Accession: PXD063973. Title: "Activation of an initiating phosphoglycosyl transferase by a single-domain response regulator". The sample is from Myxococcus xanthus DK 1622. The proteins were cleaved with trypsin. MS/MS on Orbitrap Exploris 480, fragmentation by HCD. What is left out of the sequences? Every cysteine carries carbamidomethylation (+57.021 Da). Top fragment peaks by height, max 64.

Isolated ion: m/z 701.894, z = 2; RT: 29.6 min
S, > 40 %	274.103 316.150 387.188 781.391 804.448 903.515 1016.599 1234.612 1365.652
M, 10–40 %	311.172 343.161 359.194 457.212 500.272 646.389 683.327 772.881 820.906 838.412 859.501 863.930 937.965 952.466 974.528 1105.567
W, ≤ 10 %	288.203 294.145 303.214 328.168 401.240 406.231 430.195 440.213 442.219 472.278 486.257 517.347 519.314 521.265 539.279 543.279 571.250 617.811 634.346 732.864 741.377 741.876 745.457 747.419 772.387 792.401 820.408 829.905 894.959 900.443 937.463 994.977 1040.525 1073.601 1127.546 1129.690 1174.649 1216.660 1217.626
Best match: SGEIIVGLDIGTTK [0.99]
Modifications: none
Cleavages seen: 8 of 13
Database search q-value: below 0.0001
Protein's organism: Myxococcus xanthus
Precursor neutral mass: 1401.773 Da
Order taken from the database: S1-E3, G11-K14
Identified fragments: 274.103 b3 | 359.194 a4 | 387.188 b4 | 406.231 y4 | 472.278 a5 | 500.272 b5 | 519.314 y5 | 634.346 y6 | 747.419 y7 | 804.448 y8 | 903.515 y9 | 1016.599 y10 | 1129.690 y11